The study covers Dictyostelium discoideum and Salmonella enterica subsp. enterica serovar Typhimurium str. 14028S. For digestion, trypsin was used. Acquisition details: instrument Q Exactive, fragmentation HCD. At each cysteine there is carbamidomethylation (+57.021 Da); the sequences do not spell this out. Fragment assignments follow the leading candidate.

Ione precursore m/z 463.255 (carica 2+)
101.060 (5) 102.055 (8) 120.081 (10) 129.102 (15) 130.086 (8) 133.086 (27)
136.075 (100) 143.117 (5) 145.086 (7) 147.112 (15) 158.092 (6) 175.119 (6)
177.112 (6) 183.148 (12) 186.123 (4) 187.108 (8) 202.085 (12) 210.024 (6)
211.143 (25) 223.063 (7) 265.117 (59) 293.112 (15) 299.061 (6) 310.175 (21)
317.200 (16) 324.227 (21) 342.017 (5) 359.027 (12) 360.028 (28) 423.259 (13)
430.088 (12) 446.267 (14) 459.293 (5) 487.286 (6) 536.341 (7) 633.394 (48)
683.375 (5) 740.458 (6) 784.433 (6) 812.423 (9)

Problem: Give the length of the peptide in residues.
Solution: 7 residues in total.

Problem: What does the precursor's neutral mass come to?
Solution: 924.495 Da [(m/z − 1.00728) × 2].

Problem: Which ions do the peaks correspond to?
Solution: 147.112 (y1) | 310.175 (y2) | 423.259 (y3) | 536.341 (y4) | 633.394 (y5) | 317.200 (y5²⁺) | 293.112 (b2) | 129.102 (y1-H2O) | 130.086 (y1-NH3) | 265.117 (a2) | 183.148 (internal PL-CO) | 211.143 (internal PL) | 324.227 (internal PLL) | 487.286 (internal PLLY) | 102.055 (imm E) | 136.075 (imm Y)

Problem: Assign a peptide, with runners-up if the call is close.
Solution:
1. YEPLLYK [firm, 99%]

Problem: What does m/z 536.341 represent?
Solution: Ion: y4. m/z: 536.341. Corresponds to the last 4 residues (LLYK), charge 1+.

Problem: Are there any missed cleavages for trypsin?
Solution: None were missed.